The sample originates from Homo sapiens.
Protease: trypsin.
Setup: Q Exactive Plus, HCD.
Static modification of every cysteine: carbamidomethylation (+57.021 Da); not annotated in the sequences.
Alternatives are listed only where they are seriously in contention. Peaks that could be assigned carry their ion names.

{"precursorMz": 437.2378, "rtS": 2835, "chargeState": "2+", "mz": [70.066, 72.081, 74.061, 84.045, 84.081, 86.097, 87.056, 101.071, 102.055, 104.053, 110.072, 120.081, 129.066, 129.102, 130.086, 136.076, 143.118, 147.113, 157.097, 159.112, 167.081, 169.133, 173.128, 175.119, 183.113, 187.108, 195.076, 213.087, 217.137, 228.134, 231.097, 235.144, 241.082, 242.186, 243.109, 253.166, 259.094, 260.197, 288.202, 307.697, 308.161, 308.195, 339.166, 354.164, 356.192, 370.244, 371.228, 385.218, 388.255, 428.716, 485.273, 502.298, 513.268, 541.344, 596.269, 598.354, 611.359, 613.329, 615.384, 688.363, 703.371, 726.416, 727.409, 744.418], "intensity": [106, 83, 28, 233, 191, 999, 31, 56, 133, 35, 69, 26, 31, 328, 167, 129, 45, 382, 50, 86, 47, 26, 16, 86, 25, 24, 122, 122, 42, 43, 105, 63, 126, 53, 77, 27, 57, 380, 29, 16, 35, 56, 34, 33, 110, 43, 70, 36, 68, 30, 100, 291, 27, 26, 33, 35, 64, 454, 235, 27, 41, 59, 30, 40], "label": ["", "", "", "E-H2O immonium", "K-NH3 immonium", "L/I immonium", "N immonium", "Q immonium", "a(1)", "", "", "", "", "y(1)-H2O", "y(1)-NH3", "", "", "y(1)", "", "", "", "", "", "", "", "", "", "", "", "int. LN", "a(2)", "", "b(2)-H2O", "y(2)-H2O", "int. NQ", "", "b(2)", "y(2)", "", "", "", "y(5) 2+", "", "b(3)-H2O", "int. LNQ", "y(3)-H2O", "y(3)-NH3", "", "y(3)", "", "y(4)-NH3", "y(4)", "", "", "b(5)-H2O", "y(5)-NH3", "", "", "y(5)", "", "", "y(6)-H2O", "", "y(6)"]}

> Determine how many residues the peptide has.
The peptide has 7 residues.

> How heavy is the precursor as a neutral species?
The neutral mass is 872.461 Da, from (m/z − 1.00728) × 2.

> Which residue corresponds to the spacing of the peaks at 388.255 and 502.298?
The separation is 114.043, consistent with asparagine (N) at residue mass 114.043.

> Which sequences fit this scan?
- EELNQLK, probability 0.99

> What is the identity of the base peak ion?
Peak at m/z 86.097, assigned L/I immonium: the immonium ion of leucine or isoleucine.

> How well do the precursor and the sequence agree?
Error in ppm: +0.8 (calculated m/z 437.2374).

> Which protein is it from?
Cytospin-A (SPECC1L, Q69YQ0), residues 255 to 261 (not unique: other genes encoding it, 1).

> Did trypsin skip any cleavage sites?
Count: 0.